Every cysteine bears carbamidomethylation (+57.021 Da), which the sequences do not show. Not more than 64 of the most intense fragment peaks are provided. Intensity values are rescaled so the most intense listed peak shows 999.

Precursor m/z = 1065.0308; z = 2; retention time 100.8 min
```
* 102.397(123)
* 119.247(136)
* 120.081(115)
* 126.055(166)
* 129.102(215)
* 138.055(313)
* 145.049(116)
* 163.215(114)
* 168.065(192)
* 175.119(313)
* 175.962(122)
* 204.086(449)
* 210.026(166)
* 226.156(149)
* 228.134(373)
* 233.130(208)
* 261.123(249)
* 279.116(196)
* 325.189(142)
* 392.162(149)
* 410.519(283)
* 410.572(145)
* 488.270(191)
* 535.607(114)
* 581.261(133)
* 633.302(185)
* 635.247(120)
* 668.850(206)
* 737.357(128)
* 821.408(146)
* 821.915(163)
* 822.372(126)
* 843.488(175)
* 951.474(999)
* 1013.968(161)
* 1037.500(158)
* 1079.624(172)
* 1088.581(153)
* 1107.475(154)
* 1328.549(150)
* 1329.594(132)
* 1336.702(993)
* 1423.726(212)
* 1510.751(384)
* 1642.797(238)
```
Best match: INPYMSSPCHVEIILAER (prob. 99%)
Mods: only the fixed ones; Error: +1.2 ppm; Backbone bonds with an ion: 9 of 17; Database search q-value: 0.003; From protein: Large ribosomal subunit protein uL22 (DPMN_110398, A0A9D4KBY9); Neutral mass: 2128.047 Da; Stretches of unproven order: I1-N2, Y4-M5, P8-C9, H10-V11, E12-I14, L15-E17
Peak identities: y1 at 175.119; b2 at 228.134; internal PY-CO at 233.130; internal PY at 261.123; b3 at 325.189; internal PYM at 392.162; y11++ at 668.850; b14++ at 821.408; b14++ 13C at 821.915; y7 at 843.488; y16++ at 951.474; y9 at 1079.624; y11 at 1336.702; y12 at 1423.726; y13 at 1510.751

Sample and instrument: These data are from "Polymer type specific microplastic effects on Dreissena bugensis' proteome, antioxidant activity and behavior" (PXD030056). Organism: Dreissena rostriformis bugensis. Conditions of this sample: material: digestive gland. The proteins underwent trypsin digestion. Measured on Q Exactive HF-X.